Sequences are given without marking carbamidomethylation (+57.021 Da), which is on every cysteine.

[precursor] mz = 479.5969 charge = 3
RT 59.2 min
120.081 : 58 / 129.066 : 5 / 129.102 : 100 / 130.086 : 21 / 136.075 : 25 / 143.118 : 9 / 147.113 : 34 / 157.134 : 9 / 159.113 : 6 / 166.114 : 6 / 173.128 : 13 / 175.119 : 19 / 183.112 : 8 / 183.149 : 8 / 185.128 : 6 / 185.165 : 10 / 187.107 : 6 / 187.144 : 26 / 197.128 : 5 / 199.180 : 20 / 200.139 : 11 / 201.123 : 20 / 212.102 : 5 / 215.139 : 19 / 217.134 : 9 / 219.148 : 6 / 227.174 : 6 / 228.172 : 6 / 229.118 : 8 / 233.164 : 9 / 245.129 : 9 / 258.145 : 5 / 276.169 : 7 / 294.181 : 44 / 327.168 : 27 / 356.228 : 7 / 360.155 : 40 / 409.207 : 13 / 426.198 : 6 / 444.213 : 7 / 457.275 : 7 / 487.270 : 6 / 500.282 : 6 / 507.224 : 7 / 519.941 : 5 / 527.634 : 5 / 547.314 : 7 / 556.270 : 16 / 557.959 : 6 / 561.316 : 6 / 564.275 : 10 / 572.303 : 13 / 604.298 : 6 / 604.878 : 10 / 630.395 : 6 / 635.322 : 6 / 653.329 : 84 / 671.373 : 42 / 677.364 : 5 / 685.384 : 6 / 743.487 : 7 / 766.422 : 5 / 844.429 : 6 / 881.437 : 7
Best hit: VKQTVDIPFDFK, very high, 99%
Mods: none; Formula: C68H105N15O19; Calculated monoisotopic mass: 1435.7711 Da; Error: -1.6 ppm; Bonds covered: 10 of 11; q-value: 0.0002; Measured neutral mass: 1435.769 Da; Order taken from the database: V1-K2
Matched peaks:
y1: 147.113
y2: 294.181
y3: 409.207
y4: 556.270
y5: 653.329
y5++: 327.168
y6: 766.422
y7: 881.437
b2: 228.172
b3: 356.228
b4: 457.275
b6: 671.373
b10++: 572.303
y1-H2O: 129.102
y1-NH3: 130.086
y2-H2O: 276.169
y5-H2O: 635.322
internal TV-CO: 173.128
internal TV-H2O: 183.112
internal TV: 201.123
internal PF-CO: 217.134
internal DI: 229.118
internal PF: 245.129
internal PFD: 360.155
internal PFDF: 507.224
F immonium: 120.081

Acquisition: Cleavage enzyme: trypsin. The spectra were recorded with HCD fragmentation.